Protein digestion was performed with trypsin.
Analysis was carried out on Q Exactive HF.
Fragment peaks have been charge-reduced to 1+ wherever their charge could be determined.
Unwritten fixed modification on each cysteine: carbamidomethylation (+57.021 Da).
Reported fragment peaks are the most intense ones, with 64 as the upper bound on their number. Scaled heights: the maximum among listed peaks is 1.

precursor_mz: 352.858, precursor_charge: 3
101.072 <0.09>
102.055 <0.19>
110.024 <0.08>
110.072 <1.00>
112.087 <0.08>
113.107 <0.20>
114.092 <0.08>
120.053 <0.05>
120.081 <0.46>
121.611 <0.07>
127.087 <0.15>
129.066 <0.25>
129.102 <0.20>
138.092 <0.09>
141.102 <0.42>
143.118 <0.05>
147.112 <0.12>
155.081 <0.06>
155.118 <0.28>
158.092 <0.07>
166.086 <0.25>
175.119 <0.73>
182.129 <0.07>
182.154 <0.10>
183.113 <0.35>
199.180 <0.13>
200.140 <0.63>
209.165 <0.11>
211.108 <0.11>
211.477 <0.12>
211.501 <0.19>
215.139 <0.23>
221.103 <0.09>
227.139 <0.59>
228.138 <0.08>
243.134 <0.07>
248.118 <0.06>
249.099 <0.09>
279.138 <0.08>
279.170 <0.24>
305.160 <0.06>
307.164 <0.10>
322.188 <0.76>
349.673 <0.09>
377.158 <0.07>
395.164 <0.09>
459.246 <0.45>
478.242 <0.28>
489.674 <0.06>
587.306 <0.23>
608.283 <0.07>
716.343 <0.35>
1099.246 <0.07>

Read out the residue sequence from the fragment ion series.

At charge 3+, a precursor m/z of 352.858 gives a neutral mass of 1055.552 Da.

Stepping through the y ions from the C-terminus, beginning from water plus a proton (19.018):
y1 175.119: +156.101 = R
y2 322.188: +147.069 = F
y3 459.246: +137.058 = H
y4 587.306: +128.060 = Q
y5 716.343: +129.037 = E
Difference between MH+ and the last y ion: 340.22 = a gap (residues unknown)

That gives (340.22 Da)EQHFR; these steps do not settle the rest.

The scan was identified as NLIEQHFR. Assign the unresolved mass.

340.22: NLI, 340.211 by calculation
Total: 1055.551 Da calculated, 1055.552 Da from the precursor.

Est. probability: 0.99
Interpreted peaks: 101.072 Q immonium; 102.055 E immonium; 110.072 H immonium; 112.087 R-NH3 immonium; 120.081 F immonium; 158.092 y1-NH3+; 175.119 y1+; 200.140 a2+; 211.108 b2-NH3+; 215.139 IE-CO internal; 228.138 b2+; 243.134 IE internal; 305.160 y2-NH3+; 322.188 y2+; 349.673 y5-H2O++; 459.246 y3+; 587.306 y4+; 716.343 y5+